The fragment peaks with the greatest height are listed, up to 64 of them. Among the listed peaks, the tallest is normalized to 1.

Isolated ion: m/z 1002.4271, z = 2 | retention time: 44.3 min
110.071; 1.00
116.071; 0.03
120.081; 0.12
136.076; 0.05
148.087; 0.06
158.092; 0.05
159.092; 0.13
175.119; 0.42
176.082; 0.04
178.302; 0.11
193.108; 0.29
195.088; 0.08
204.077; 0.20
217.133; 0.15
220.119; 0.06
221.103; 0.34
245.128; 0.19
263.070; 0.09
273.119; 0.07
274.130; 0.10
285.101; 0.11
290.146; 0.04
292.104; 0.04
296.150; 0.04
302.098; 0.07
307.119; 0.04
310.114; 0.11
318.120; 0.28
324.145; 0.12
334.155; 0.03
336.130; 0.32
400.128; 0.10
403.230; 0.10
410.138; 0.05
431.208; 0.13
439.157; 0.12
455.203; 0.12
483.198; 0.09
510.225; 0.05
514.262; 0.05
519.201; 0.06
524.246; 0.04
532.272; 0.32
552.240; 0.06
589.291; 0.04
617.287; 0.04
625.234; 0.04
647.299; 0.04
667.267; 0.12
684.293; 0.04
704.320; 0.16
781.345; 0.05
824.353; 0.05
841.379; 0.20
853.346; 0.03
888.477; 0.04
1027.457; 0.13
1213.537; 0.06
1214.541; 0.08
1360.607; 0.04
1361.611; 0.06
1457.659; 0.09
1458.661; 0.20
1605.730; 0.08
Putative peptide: HM(ox)DFPFWWHGDEIDR
How sure: near certain, 99%
Modified residues: oxidation on M2
Theoretical neutral mass: 2002.8421 Da
Precursor mass error: -1.2 ppm
Matched intensity: 71%
Bonds covered: 13 of 14
Order taken from the database: H1-M2
Peak assignments: H immonium at 110.07, F immonium at 120.08, y1-NH3+ at 158.09, W immonium at 159.09, y1+ at 175.12, internal-HG at 195.09, internal-FP-CO at 217.13, b2-CH4SO+ at 221.10, internal-FP at 245.13, internal-M(ox)D at 263.07, y2-NH3+ at 273.12, b2+ at 285.10, y2+ at 290.15, internal-WH-CO at 296.15, internal-GDE at 302.10, internal-HGD at 310.11, internal-WH at 324.15, internal-FW at 334.16, b3-CH4SO+ at 336.13, b3+ at 400.13, y3+ at 403.23, internal-M(ox)DF at 410.14, internal-PFW at 431.21, internal-HGDE at 439.16, b4-CH4SO+ at 483.20, internal-WWH at 510.23, y4-H2O+ at 514.26, y4+ at 532.27, internal-PFWW at 617.29, y5+ at 647.30, y6+ at 704.32, y7-NH3+ at 824.35, y7+ at 841.38, y8+ at 1027.46, y9+ at 1213.54, y9+ M+1 at 1214.54, y10+ at 1360.61, y10+ M+1 at 1361.61, y11+ at 1457.66

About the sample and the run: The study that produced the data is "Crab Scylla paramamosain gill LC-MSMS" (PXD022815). The origin of the sample is Scylla paramamosain. Proteins were subjected to digestion with trypsin. Mass spectrometer: Orbitrap Fusion Lumos. Fragmentation method: HCD.